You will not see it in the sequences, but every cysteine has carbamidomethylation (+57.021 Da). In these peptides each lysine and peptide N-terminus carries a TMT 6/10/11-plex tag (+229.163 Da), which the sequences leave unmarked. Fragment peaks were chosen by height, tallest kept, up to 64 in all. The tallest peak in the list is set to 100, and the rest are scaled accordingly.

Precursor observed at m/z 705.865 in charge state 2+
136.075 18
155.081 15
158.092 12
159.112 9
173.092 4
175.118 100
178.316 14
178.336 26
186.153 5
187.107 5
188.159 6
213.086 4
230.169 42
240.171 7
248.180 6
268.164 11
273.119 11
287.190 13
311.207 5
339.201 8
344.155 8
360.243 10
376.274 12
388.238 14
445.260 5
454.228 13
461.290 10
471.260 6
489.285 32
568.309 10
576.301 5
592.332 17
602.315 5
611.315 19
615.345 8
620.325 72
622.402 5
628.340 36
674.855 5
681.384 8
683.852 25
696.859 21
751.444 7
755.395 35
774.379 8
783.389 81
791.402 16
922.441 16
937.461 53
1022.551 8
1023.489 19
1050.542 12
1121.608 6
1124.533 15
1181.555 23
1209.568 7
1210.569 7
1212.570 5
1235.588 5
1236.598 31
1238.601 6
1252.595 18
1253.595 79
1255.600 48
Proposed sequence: GTTMYPGIADR
Match confidence: 99%
Modifications: only the fixed ones
Monoisotopic mass: 1409.7176 Da
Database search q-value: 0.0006
Precursor neutral mass: 1409.715 Da
Order not shown by the fragments: P6-G7, A9-D10
Annotated peaks:
* 175.118 = y1
* 783.389 = b5
* 620.325 = b4
* 937.461 = b7
* 230.169 = whole tag
* 628.340 = y6
* 755.395 = a5
* 489.285 = b3
* 1236.598 = b10
* 696.859 = p-H2O^2
* 611.315 = y6-NH3
* 1023.489 = y9
* 136.075 = imm. Y
* 592.332 = a4
* 791.402 = y7
* 922.441 = y8
* 155.081 = int. PG
* 1124.533 = y10
* 388.238 = b2
* 287.190 = b1
* 454.228 = int. PGIAD
* 158.092 = y1-NH3
* 1050.542 = b8
* 273.119 = y2-NH3
* 268.164 = int. PGI
* 461.290 = a3
* 360.243 = a2
* 339.201 = int. PGIA
* 1022.551 = a8
* 344.155 = y3-NH3
* 774.379 = y7-NH3
* 602.315 = b4-H2O

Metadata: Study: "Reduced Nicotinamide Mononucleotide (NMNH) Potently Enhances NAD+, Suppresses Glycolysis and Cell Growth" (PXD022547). The sample was prepared from Homo sapiens. Sample details: material: cultured cells. Digestion was done with trypsin. Acquisition details: instrument Orbitrap Fusion Lumos, fragmentation HCD.